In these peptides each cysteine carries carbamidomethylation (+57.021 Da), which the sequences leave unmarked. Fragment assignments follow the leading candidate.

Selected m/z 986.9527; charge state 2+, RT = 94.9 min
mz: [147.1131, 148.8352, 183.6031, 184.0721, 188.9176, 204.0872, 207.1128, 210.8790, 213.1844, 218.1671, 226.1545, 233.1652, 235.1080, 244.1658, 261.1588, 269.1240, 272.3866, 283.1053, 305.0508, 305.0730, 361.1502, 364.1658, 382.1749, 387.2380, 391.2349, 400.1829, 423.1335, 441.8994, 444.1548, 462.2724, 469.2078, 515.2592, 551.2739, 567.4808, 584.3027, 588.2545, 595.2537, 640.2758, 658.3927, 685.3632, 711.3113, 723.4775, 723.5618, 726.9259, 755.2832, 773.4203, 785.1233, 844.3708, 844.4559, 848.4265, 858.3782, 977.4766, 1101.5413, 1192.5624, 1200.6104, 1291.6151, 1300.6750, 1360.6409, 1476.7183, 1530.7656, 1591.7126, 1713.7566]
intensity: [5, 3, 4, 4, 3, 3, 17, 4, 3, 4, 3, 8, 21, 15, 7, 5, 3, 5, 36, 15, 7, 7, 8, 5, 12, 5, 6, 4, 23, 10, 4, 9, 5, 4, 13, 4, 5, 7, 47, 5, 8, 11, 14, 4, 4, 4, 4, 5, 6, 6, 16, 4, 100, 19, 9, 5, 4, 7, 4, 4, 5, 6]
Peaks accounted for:
147.1131	y1
207.1128	a2
226.1545	y2-H2O
235.1080	b2
244.1658	y2
364.1658	b3-H2O
382.1749	b3
391.2349	y3
444.1548	int(PCAD)
462.2724	y4
469.2078	b4
551.2739	y10(2+)
595.2537	b6-H2O
640.2758	int(PCADPV)
658.3927	y6
755.2832	b7-H2O
773.4203	y7
844.4559	y8
1101.5413	y10
1200.6104	y11
1360.6409	y12
1591.7126	y15
Assignment: SFFSGSCVPCADPVAFPK
Estimated confidence: secure, 99%
Alternative assignments: nothing close
Matched intensity: 53%
Backbone bonds with an ion: 13 of 17
Cleavage: one end was not made by the enzyme
Residues whose order the peaks leave open: S1-F2, G5-S6, P9-C10, P13-V14

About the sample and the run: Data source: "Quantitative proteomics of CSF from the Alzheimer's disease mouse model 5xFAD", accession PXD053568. The biological material was derived from Mus musculus. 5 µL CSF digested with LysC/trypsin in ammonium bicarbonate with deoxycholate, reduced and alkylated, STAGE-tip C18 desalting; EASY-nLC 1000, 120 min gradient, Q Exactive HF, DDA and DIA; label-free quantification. Recorded for this sample: material: cerebrospinal fluid. Digestion of the proteins employed trypsin. The mass spectrometer used was Q Exactive HF, with HCD as the fragmentation method.